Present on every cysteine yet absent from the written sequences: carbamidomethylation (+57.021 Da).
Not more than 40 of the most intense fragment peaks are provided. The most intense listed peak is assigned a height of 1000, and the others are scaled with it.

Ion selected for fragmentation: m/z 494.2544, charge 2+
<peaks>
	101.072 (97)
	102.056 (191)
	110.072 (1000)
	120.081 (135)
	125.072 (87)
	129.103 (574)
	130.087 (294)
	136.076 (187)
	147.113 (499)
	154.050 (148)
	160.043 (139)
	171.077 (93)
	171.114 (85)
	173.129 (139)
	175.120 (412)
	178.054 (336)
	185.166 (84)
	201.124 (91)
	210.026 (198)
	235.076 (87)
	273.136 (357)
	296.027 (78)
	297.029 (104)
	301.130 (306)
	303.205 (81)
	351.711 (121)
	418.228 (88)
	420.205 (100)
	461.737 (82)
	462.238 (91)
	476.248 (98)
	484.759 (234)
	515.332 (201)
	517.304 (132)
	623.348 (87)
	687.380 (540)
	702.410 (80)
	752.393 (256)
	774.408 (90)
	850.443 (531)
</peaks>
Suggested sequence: HYGDILNR
Conf.: 99%
Modifications: none
Monoisotopic mass: 986.4934 Da
Bonds covered: 4 of 7
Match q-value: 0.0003
Neutral mass: 986.494 Da
Fragment ions:
<peaks>
	101.072 (97) n/a
	102.056 (191) n/a
	110.072 (1000) H immonium
	120.081 (135) n/a
	125.072 (87) n/a
	129.103 (574) n/a
	130.087 (294) n/a
	136.076 (187) Y immonium
	147.113 (499) n/a
	154.050 (148) n/a
	160.043 (139) n/a
	171.077 (93) n/a
	171.114 (85) n/a
	173.129 (139) n/a
	175.120 (412) y1
	178.054 (336) n/a
	185.166 (84) n/a
	201.124 (91) n/a
	210.026 (198) n/a
	235.076 (87) n/a
	273.136 (357) a2
	296.027 (78) n/a
	297.029 (104) n/a
	301.130 (306) b2
	303.205 (81) n/a
	351.711 (121) n/a
	418.228 (88) n/a
	420.205 (100) n/a
	461.737 (82) n/a
	462.238 (91) n/a
	476.248 (98) n/a
	484.759 (234) n/a
	515.332 (201) y4
	517.304 (132) n/a
	623.348 (87) n/a
	687.380 (540) y6
	702.410 (80) n/a
	752.393 (256) n/a
	774.408 (90) n/a
	850.443 (531) y7
</peaks>

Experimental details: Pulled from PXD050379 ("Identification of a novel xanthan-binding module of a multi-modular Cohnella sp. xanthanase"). The biological source of the sample is Cohnella sp. Conditions of this sample: strain: 56 VKM B-36720; genome: JAZDQE000000000; material: culture supernatant (secretome); extract: in-gel tryptic digest. Proteolytic enzyme: trypsin. Spectra from Q Exactive HF, fragmentation method HCD.